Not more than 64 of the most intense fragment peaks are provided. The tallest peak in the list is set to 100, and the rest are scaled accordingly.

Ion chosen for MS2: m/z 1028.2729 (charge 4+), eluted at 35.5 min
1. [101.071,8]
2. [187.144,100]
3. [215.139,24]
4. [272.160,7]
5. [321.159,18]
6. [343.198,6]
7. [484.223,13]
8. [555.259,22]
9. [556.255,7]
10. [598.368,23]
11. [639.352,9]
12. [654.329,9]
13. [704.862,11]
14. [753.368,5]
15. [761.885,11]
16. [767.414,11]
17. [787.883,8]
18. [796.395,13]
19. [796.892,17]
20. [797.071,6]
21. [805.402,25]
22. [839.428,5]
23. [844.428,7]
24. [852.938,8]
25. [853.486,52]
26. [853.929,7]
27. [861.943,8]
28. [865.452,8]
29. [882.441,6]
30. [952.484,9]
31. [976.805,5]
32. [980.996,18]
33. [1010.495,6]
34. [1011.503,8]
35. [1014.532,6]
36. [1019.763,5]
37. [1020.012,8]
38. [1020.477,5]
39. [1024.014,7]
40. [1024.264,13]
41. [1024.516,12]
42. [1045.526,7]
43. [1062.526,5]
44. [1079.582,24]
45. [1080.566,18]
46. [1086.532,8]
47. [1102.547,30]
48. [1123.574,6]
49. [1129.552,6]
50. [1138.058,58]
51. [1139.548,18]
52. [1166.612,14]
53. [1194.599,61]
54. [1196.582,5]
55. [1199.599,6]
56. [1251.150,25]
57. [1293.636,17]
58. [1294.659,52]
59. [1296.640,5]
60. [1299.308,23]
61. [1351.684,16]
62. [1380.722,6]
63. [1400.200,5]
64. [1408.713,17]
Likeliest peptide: TIGAVRPSAPESQNNSLLANEGMYTKKELQDLVAYC[Propionamide]K
Est. probability: 0.75
Next best: none in contention
Observed mass: 4109.062 Da
Interpreted peaks:
- y2+, 321.159
- y3+, 484.223
- y4+, 555.259
- y5+, 654.329
- y6+, 767.414
- y7+, 882.441
- y8+, 1010.495
- y9+, 1123.574
- y11+, 1380.722
- y15++, 952.484
- y16++, 980.996
- y17++, 1045.526
- y18++, 1102.547
- y19++, 1138.058
- y20++, 1194.599
- y21++, 1251.150
- y23++, 1351.684
- y28+++, 1086.532
- y35+++, 1299.308
- b2+, 215.139
- b3+, 272.160
- b4+, 343.198
- b6+, 598.368
- b9+, 853.486
- b11+, 1079.582
- b12+, 1166.612
- b13+, 1294.659
- b14+, 1408.713
- b14++, 704.862
- b15++, 761.885
- b16++, 805.402
- b17++, 861.943
- y19-NH3++, 1129.552
- y24-NH3++, 1400.200
- b15-NH3++, 753.368
- b16-H2O++, 796.395
- b16-NH3++, 796.892
- b17-H2O++, 852.938
- a2+, 187.144
- precursor-NH3++++, 1024.014
- imm(Q), 101.071
- precursor-NH3++++ isotope, 1024.264
- precursor-NH3++++ 2nd isotope, 1024.516

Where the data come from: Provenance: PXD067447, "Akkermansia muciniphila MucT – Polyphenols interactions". Sampled organism(s): Akkermansia muciniphila ATCC BAA-835. Recorded for this sample: strain: MucT (ATCC BAA-835); material: cells; medium: basal medium; treatment: vehicle control; time: 21 h. Proteins were cut into peptides with trypsin. The spectra come from Orbitrap Exploris 480, and fragmentation was by HCD.